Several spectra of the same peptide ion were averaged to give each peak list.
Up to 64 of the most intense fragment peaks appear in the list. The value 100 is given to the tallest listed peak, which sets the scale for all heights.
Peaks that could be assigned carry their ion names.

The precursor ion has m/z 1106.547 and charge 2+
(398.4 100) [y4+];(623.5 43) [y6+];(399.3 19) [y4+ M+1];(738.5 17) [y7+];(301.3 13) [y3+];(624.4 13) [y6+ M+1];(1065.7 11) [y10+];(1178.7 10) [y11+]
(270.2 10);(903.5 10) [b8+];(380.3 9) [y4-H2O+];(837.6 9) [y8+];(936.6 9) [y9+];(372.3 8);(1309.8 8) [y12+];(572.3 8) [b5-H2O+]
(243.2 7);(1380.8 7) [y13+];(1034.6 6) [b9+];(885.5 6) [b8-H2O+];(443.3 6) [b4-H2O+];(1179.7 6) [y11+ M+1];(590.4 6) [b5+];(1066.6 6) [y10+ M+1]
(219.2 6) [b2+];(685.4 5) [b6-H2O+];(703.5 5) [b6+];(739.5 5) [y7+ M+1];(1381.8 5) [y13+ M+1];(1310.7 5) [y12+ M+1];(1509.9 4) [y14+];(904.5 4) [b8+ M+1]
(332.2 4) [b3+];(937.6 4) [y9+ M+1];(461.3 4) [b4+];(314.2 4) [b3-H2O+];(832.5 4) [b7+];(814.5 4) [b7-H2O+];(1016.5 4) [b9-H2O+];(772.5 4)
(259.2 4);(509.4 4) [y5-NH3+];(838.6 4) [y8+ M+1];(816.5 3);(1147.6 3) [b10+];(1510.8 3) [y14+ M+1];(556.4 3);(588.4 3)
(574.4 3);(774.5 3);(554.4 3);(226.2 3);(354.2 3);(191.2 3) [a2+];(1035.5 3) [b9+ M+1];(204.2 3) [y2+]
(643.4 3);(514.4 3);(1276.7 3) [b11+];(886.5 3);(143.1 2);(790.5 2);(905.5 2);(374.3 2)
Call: SMLEELEAMLEVVDPQPPGK
Estimated probability: 0.99
Could also be: none found
Formula: C96H158N22O33S2; Backbone bonds with an ion: 16 of 19

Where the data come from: The analysed material came from Zea mays. Note that fragmentation was by HCD. Fragment m/z values are accurate only to about 0.5.